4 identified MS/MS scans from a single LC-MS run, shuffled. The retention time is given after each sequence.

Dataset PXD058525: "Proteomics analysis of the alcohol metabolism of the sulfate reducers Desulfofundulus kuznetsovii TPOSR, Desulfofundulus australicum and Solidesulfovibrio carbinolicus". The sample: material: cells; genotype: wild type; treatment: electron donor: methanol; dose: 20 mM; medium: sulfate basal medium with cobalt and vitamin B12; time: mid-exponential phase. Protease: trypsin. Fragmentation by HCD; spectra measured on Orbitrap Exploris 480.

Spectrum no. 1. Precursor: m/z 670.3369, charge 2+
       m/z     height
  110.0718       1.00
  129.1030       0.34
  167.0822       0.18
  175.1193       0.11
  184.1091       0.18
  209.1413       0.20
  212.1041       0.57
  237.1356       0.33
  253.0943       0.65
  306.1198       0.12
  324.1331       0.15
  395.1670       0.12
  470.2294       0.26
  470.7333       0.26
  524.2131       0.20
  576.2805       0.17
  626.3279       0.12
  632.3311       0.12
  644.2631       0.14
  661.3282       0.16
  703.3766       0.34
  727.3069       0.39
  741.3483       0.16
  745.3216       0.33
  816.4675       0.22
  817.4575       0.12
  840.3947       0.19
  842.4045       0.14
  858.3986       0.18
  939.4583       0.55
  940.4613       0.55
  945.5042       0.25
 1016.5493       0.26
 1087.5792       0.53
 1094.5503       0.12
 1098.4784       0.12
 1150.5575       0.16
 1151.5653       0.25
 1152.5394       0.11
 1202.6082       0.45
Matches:
* HDAAEIASEAVAR, 99%
Explained peaks:
175.1193 → y1
632.3311 → y6
703.3766 → y7
816.4675 → y8
945.5042 → y9
1016.5493 → y10
1087.5792 → y11
1202.6082 → y12
253.0943 → b2
324.1331 → b3
395.1670 → b4
524.2131 → b5
306.1198 → b3-H2O
661.3282 → parent-H2O^2
110.0718 → imm(H)
Retention time: 18.7 min

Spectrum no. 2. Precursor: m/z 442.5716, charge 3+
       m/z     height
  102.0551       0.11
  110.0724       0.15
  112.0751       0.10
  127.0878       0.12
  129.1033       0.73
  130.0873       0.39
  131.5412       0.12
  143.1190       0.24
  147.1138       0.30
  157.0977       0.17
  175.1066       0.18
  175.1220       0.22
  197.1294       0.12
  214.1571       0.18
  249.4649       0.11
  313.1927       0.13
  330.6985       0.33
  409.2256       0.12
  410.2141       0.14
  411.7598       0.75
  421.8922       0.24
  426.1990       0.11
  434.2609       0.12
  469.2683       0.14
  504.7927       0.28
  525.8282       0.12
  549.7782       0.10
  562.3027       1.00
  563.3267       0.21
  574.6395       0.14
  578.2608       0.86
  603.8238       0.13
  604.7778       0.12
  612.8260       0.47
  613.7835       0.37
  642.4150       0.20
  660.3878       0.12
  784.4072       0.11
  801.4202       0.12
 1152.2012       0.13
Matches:
* TTDADHIAAVRR, 99%
Explained peaks:
175.1220 → y1
411.7598 → y7^2
469.2683 → y8^2
504.7927 → y9^2
562.3027 → y10^2
612.8260 → y11^2
603.8238 → y11-H2O^2
175.1066 → a2
110.0724 → imm(H)
Retention time: 10.7 min

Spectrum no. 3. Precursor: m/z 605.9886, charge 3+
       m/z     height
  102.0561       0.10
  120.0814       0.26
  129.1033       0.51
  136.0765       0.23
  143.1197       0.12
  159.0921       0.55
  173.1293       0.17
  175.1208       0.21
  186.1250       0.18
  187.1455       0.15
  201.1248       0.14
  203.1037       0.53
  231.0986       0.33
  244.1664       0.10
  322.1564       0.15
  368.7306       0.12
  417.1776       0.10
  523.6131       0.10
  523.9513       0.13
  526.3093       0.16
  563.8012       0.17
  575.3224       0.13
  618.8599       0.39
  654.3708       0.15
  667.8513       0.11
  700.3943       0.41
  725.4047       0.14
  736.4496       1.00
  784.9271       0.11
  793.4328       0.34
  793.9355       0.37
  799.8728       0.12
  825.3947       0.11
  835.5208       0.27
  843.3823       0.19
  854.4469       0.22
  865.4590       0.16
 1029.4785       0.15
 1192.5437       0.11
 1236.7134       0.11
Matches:
* TEWYSEGKVPLHTLR, 99%
Explained peaks:
175.1208 → y1
526.3093 → y4
736.4496 → y6
368.7306 → y6^2
835.5208 → y7
1236.7134 → y11
618.8599 → y11^2
700.3943 → y12^2
793.4328 → y13^2
231.0986 → b2
417.1776 → b3
186.1250 → y3-H2O^2
784.9271 → y13-NH3^2
203.1037 → a2
102.0561 → imm(E)
136.0765 → imm(Y)
159.0921 → imm(W)
793.9355 → y13^2 isotope
Retention time: 24.8 min

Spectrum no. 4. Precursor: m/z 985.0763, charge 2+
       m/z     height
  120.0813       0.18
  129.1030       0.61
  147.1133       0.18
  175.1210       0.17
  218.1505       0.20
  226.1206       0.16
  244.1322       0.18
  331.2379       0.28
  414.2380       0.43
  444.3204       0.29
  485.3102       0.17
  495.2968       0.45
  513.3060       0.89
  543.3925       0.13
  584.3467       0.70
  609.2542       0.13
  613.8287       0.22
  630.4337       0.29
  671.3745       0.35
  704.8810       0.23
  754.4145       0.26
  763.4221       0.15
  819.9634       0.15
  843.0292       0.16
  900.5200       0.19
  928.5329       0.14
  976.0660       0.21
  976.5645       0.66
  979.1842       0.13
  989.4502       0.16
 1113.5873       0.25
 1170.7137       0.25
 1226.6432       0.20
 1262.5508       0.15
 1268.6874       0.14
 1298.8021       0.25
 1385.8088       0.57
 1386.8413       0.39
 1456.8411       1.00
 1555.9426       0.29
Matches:
* LGDKVASQNAEILSVLLAK, 99%
Explained peaks:
147.1133 → y1
218.1505 → y2
331.2379 → y3
444.3204 → y4
543.3925 → y5
1170.7137 → y11
1385.8088 → y13
1456.8411 → y14
928.5329 → y18^2
414.2380 → b4
513.3060 → b5
584.3467 → b6
671.3745 → b7
1226.6432 → b12
613.8287 → b12^2
763.4221 → b15^2
819.9634 → b16^2
129.1030 → y1-H2O
495.2968 → b5-H2O
704.8810 → b14-H2O^2
754.4145 → b15-H2O^2
485.3102 → a5
976.0660 → parent-H2O^2
976.5645 → parent-NH3^2
244.1322 → internal-DK
Retention time: 39.2 min